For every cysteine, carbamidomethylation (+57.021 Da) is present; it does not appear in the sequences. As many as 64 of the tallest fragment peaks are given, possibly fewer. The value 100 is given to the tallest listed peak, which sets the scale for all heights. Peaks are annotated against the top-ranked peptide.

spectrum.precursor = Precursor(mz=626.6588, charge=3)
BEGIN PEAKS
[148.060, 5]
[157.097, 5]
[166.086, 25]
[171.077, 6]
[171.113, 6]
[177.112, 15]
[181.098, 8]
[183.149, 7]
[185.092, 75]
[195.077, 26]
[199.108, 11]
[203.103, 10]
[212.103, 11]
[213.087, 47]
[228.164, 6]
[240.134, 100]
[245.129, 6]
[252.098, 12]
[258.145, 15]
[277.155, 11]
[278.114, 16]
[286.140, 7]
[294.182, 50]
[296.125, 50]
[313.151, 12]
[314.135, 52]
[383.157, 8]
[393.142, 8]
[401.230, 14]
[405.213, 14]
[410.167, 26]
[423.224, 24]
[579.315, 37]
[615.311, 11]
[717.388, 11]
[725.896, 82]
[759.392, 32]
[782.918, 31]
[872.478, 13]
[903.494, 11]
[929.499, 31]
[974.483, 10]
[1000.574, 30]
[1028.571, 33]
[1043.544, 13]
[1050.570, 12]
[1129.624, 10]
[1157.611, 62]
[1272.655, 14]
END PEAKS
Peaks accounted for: y1 +F (166.09) | y2 +K (294.18) | y3 +E (423.22) | y5 +GV (579.32) | y8 +PNI (903.49) | y9 +F (1050.57) | y12++ +PFR (725.90) | y13++ +N (782.92) | b2 +DP (213.09) | b3 +T (314.14) | y2-NH3 (277.16) | y3-H2O (405.21) | y12-NH3++ (717.39) | b2-H2O (195.08) | b3-H2O (296.13) | b4-H2O (410.17) | a2 (185.09) | a3 (286.14) | internal-GV (157.10) | internal-IG (171.11) | internal-PT-H2O (181.10) | internal-PT (199.11) | internal-NP (212.10) | internal-EK-H2O (240.13) | internal-PF (245.13) | internal-EK (258.15) | internal-PTN (313.15) | internal-PFR (401.23) | internal-PFRFPN (759.39)
Proposed peptide: DPTNPFRFPNIGVEKF (near certain, 99%)
Formula: C88H128N22O24; Theoretical neutral mass: 1876.9472 Da; Precursor error: +3.9 ppm; Share of listed intensity explained: 72%; Protein match: Disintegrin and metalloproteinase domain-containing protein 10 (Adam10, O35598); Location: 286-301; Protein's organism: Mus musculus; Measured neutral mass: 1876.955 Da; Residues whose order the peaks leave open: D1-P2, P5-R7, P9-I11, G12-V13

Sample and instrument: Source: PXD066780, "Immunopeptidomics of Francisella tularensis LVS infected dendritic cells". A protease was not used on the sample before the peptides were measured. MS/MS acquired on Q Exactive.